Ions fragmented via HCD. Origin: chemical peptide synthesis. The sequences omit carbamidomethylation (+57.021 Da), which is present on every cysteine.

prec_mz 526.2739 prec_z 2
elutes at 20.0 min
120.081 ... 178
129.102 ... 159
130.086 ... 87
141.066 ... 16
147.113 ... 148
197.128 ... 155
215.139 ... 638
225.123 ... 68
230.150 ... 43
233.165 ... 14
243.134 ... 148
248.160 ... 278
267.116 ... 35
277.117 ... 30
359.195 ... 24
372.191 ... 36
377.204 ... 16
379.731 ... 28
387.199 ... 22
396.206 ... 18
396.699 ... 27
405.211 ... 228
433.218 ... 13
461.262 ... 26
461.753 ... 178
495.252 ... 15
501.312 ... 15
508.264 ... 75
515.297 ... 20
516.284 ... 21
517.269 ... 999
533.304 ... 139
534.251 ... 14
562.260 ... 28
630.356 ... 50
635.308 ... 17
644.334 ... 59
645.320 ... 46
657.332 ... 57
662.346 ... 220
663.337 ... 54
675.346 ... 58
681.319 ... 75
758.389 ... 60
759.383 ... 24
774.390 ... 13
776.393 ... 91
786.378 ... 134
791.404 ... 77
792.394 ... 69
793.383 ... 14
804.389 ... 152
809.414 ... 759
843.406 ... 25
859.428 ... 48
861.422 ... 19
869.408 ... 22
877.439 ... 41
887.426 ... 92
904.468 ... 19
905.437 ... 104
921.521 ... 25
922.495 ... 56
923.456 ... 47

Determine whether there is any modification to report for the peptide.
No, there is none to report.

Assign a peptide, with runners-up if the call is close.
ELFERETK
ID confidence: 0.99

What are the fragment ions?
y1 = 147.113 | y2 = 248.160 | y3 = 377.204 | y4 = 533.304 | y5 = 662.346 | y6 = 809.414 | y6++ = 405.211 | y7 = 922.495 | y7++ = 461.753 | b2 = 243.134 | b5 = 675.346 | b6 = 804.389 | b7 = 905.437 | y1-H2O = 129.102 | y1-NH3 = 130.086 | y2-H2O = 230.150 | y3-H2O = 359.195 | y4-H2O = 515.297 | y5-H2O = 644.334 | y5-NH3 = 645.320 | y6-H2O = 791.404 | y6-NH3 = 792.394 | y6-H2O++ = 396.206 | y6-NH3++ = 396.699 | b2-H2O = 225.123 | b3-H2O = 372.191 | b5-H2O = 657.332 | b6-H2O = 786.378 | b7-H2O = 887.426 | a2 = 215.139 | a6 = 776.393 | a7 = 877.439 | precursor-H2O++ = 517.269 | int FE = 277.117 | int RET = 387.199 | int FER = 433.218 | int FERE = 562.260 | immonium F = 120.081

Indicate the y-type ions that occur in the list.
y1, y2, y3, y4, y5, y6 and y7.

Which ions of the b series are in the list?
b2, b5, b6 and b7.